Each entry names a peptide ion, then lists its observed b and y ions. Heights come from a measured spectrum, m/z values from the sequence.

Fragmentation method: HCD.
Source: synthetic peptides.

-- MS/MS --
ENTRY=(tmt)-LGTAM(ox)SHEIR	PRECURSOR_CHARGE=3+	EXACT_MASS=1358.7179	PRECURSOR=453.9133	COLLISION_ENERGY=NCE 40
         M/Z       I(rel)          Ion
     175.119          739           y1
     277.656          639         y4^2
     288.203          819           y2
     321.172          300         y5^2
     343.254          210           b1
     394.690           30         y6^2
     400.276          350           b2
     417.246          839           y3
     501.323          989           b3
     554.305          559           y4
     572.361          999           b4
     593.310           20         b9^2
     641.337          659           y5
     719.396          100           b5
     806.428           40           b6
     859.409           20           y7

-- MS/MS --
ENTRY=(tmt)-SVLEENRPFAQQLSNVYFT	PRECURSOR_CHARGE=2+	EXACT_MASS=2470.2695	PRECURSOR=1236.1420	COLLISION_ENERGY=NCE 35
         M/Z       I(rel)          Ion
     267.134           30           y2
     317.202          160           b1
     416.271          150           b2
     529.355          100           b3
     651.356           20         b9^2
     658.397          130           b4
     686.875           20        b10^2
     750.904           60        b11^2
     787.440          100           b5
     814.933          190        b12^2
     871.475          160        b13^2
     901.483           70           b6
     914.991          210        b14^2
     972.013          999        b15^2
    1021.547          380        b16^2
    1057.584           70           b7
    1103.079          170        b17^2
    1176.613           50        b18^2
    1301.705           20           b9
    1372.742           20          b10
    1500.801           30          b11
    1628.859           10          b12

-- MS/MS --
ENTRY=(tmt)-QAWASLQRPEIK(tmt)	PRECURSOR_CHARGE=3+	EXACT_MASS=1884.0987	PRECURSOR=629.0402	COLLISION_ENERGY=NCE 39
         M/Z       I(rel)          Ion
     358.229          729           b1
     376.276          529           y1
     429.266          470           b2
     436.282           60         y5^2
     489.360          410           y2
     500.311           40         y6^2
     556.853           40         y7^2
     585.833          300         b8^2
     615.345          350           b3
     618.402          120           y3
     635.888          170         y9^2
     686.382          310           b4
     698.880          170        b10^2
     715.455          999           y4
     728.927          230        y10^2
     755.422          170        b11^2
     764.446          529        y11^2
     773.414          370           b5
     886.498          110           b6
     999.615           20           y6
    1014.557           80           b7
    1112.699           20           y7
    1170.658           20           b8
    1199.731           30           y8
    1270.768           50           y9
    1527.885           20          y11

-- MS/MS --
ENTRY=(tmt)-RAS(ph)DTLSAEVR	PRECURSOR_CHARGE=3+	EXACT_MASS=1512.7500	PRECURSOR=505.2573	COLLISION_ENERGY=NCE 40
         M/Z       I(rel)          Ion
     175.119          989           y1
     193.639          180         b1^2
     229.158           60         b2^2
     274.187          999           y2
     312.657           90         b3^2
     370.171           90         b4^2
     386.271           40           b1
     403.230          110           y3
     420.694           40         b5^2
     474.267          210           y4
     561.299          709           y5
     674.383          220           y6
     775.431          270           y7
     890.458           40           y8

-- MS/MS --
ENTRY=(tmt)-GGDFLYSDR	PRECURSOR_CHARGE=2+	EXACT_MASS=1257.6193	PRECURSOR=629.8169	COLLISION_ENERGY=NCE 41
         M/Z       I(rel)          Ion
     175.119          879           y1
     287.192           50           b1
     290.146           60           y2
     344.213           40           b2
     377.178           50           y3
     459.240          999           b3
     540.241           80           y4
     606.308          649           b4
     653.325           50           y5
     719.393          320           b5
     800.394          310           y6
     882.456           40           b6
     915.421           10           y7
     972.442           20           y8

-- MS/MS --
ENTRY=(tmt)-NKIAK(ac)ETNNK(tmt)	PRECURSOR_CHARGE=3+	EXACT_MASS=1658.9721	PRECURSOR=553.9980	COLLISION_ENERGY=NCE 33
         M/Z       I(rel)          Ion
     293.200          190         b3^2
     328.718           50         b4^2
     353.208           60         y4^2
     376.276          629           y1
     413.771          250         b5^2
     472.308          999           b2
     478.292          150         b6^2
     490.319          500           y2
     502.782           60         y6^2
     585.392          569           b3
     604.362          659           y3
     656.429          549           b4
     705.409          649           y4
     826.535          180           b5
     834.452          519           y5
     955.577          150           b6
    1004.557          220           y6
    1075.594          130           y7

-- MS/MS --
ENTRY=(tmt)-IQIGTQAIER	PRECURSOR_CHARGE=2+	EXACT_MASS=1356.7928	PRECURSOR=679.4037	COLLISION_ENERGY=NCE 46
         M/Z       I(rel)          Ion
     175.119          999           y1
     304.162          140           y2
     343.254          619           b1
     417.246           90           y3
     471.313          979           b2
     488.283          110           y4
     584.397          270           b3
     616.341           60           y5
     641.418          340           b4
     717.389           40           y6
     742.466          220           b5
     774.410          120           y7
     870.525          190           b6
     887.495           80           y8
     941.562           70           b7
    1015.553           80           y9

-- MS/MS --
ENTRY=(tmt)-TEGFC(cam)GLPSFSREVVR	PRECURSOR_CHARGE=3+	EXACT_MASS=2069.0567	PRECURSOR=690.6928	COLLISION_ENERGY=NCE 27
         M/Z       I(rel)          Ion
     175.119          999           y1
     331.218          150           b1
     373.256          270           y3
     446.754           50         y7^2
     460.260          210           b2
     517.282           70           b3
     538.796          260         y9^2
     623.849           70        y11^2
     664.350          110           b4
     703.864           50        y12^2
     805.909          260        y14^2
     849.411          190        b13^2
     870.430          140        y15^2
     881.402          430           b6
     898.946          210        b14^2
     948.480          649        b15^2
     994.487          270           b7
    1076.585           50           y9

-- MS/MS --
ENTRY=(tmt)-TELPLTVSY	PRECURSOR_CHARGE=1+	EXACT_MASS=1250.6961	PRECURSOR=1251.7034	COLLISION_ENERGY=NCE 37
         M/Z       I(rel)          Ion
     269.113           30           y2
     331.218          160           b1
     460.260          999           b2
     573.345          400           b3
     670.397          100           b4
     783.481           90           b5
     884.529           50           b6

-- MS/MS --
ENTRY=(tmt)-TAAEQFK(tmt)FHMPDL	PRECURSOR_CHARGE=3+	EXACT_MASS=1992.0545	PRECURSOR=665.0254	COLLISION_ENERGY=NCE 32
         M/Z       I(rel)          Ion
     247.129           93           y2
     331.218           27           b1
     344.182          999           y3
     402.255           27           b2
     473.292           80           b3
     475.222          240           y4
     602.335          160           b4
     612.281           53           y5
     617.863          546         b7^2
     691.398          746         b8^2
     730.393          107           b5
     759.349           27           y6
     759.927          879         b9^2
     825.447          360        b10^2

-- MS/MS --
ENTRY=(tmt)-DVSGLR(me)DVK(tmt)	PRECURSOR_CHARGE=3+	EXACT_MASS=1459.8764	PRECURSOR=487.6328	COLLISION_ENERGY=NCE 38
         M/Z       I(rel)          Ion
     345.197          500           b1
     376.276          769           y1
     380.748           30         y4^2
     436.264          140         b6^2
     437.290           30         y5^2
     444.266          190           b2
     465.800           40         y6^2
     475.344          769           y2
     493.777          689         b7^2
     509.316          180         y7^2
     531.298          190           b3
     543.311           80         b8^2
     558.851          899         y8^2
     588.319          999           b4
     590.371          839           y3
     701.403          420           b5

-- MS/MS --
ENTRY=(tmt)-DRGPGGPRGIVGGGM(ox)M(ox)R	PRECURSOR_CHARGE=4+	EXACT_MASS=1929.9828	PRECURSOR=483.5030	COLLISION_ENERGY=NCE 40
         M/Z       I(rel)          Ion
     175.119          535           y1
     251.153          678         b2^2
     263.609           18         y4^2
     279.664          196         b3^2
     292.120           36         y5^2
     320.631           18         y6^2
     322.154           89           y2
     328.190           18         b4^2
     341.528          589         b8^3
     345.197          357           b1
     356.701           71         b5^2
     360.535          196         b9^3
     385.211          357         b6^2
     431.253          107        b11^3
     450.260          161        b12^3
     469.267          250        b13^3
     488.274          999        b14^3
     501.298           71           b2
     511.788           36         b8^2
     537.286          178        b15^3
     540.299          125         b9^2
     583.233           18           y5
     596.841           36        b10^2
     640.254           71           y6
     674.886           36        b12^2
     703.397           54        b13^2
     731.907          303        b14^2

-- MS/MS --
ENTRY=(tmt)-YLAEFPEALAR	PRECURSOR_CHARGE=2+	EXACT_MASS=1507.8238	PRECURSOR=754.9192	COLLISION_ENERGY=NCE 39
         M/Z       I(rel)          Ion
     175.119          919           y1
     246.156          120           y2
     359.240           70           y3
     393.234          999           b1
     430.277          629           y4
     506.318          430           b2
     559.320           20           y5
     577.355          300           b3
     656.373          210           y6
     706.397          619           b4
     803.441          330           y7
     853.466          519           b5
     932.484          120           y8
     950.518           10           b6
    1003.521          260           y9
    1079.561          120           b7
    1116.605          290          y10
    1150.598          100           b8
    1263.682           30           b9
    1334.719           30          b10